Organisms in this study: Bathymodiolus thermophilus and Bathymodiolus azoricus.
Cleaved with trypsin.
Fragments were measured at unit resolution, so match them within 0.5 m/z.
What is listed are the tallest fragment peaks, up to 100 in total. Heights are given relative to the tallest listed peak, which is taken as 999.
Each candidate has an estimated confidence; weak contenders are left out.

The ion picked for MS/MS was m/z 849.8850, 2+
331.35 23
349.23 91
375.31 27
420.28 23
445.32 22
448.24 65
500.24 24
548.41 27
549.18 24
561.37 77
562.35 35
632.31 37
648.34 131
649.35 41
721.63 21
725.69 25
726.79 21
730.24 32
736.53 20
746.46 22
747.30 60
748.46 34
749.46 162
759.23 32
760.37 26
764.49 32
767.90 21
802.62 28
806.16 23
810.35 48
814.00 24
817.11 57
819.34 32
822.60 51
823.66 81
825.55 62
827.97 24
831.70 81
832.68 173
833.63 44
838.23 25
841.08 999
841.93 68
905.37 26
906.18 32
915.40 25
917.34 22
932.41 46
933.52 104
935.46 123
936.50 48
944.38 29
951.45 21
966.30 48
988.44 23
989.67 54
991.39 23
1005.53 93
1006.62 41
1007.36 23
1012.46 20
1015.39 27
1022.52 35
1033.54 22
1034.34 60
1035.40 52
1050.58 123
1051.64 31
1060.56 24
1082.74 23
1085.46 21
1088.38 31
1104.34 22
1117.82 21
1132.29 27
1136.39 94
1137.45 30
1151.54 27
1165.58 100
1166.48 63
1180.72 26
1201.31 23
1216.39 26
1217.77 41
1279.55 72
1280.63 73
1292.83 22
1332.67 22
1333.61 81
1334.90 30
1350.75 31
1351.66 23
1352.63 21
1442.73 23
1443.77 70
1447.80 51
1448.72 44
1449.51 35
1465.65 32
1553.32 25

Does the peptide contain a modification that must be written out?
The answer is no.

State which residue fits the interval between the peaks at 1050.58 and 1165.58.
The separation is 115.00, consistent with aspartate (D) at residue mass 115.03.

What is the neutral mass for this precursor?
The m/z less the proton mass (1.00728), all multiplied by 2, is 1697.755 Da.

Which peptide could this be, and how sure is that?
QGAYNDDWTSLVDSK
Match probability: 0.99

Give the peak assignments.
349.23 -> y3 | 448.24 -> y4 | 561.37 -> y5 | 648.34 -> y6 | 749.46 -> y7 | 935.46 -> y8 | 1050.58 -> y9 | 1165.58 -> y10 | 1279.55 -> y11 | 1442.73 -> y12 | 420.28 -> b4 | 1350.75 -> b12 | 1465.65 -> b13 | 632.31 -> b6-NH3 | 747.30 -> b7-NH3 | 932.41 -> b8-H2O | 933.52 -> b8-NH3 | 1034.34 -> b9-NH3 | 1332.67 -> b12-H2O | 1333.61 -> b12-NH3 | 841.08 -> prec-H2O++ | 562.35 -> y5 iso1 | 748.46 -> b7-NH3 iso1 | 936.50 -> y8 iso1 | 1051.64 -> y9 iso1 | 1166.48 -> y10 iso1 | 1351.66 -> b12 iso1

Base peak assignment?
The ion at m/z 841.08 is prec-H2O++, corresponding to the whole peptide after loss of water.